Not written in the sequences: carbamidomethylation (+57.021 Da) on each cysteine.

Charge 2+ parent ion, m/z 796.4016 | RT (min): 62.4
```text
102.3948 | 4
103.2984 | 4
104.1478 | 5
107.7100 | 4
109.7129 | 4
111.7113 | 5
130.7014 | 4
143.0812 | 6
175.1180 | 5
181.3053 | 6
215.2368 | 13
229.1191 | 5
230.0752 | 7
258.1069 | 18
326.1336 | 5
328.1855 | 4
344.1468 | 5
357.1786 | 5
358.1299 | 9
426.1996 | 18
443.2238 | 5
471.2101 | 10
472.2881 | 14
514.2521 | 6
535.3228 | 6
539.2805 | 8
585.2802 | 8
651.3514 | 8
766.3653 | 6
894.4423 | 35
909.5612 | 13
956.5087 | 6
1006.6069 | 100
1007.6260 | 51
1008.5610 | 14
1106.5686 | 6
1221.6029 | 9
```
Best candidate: AADLDVLGADIEAYR, probability 99%
Theoretical neutral mass: 1590.7890 Da | Matched intensity: 24% | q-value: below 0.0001 | Species: Mycobacterium tuberculosis | Measured neutral mass: 1590.789 Da | Residues whose order the peaks leave open: G8-A9, I11-Y14
Peak annotations:
y1 +R	175.12
y5	651.35
y6 +D	766.37
y8 +GA	894.44
y10 +VL	1106.57
y11 +D	1221.60
b2 +AA	143.08
b3 +D	258.11
b6 +LDV	585.28
LDV internal	328.19

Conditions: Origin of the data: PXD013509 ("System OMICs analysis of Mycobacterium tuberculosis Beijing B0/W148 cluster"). Sample source (organism): Mycobacterium tuberculosis. Protein digestion was performed with trypsin. Recorded on Q Exactive.